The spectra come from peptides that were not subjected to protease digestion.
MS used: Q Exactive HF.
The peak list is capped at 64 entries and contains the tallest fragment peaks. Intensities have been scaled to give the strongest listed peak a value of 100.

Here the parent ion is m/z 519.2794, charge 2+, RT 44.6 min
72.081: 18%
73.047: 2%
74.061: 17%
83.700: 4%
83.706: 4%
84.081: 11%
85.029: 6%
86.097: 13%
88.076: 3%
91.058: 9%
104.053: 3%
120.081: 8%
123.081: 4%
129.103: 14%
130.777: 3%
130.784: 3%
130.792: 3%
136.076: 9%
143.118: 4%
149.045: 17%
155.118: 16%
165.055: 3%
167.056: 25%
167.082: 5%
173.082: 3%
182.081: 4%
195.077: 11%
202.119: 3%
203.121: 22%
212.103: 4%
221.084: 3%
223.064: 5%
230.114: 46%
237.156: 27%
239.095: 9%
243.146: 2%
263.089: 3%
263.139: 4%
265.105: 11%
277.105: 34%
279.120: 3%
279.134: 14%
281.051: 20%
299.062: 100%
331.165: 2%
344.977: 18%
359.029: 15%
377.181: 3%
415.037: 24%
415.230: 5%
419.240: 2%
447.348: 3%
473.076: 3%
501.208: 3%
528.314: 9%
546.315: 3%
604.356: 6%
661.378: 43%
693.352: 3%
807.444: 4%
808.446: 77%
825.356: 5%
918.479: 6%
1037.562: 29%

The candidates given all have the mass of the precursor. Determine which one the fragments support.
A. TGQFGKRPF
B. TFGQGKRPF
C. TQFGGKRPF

Which one? C, TQFGGKRPF. Count the b and y ions that match: 3 for A, 3 for B and 7 for C.

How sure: 99%
Marked peaks: 74.06 (a1), 84.08 (imm(K-NH3)), 120.08 (imm(F)), 202.12 (a2), 212.10 (b2-H2O), 230.11 (b2), 243.15 (GGK internal), 263.14 (y2), 377.18 (b3), 419.24 (y3), 604.36 (y5), 661.38 (y6), 808.45 (y7)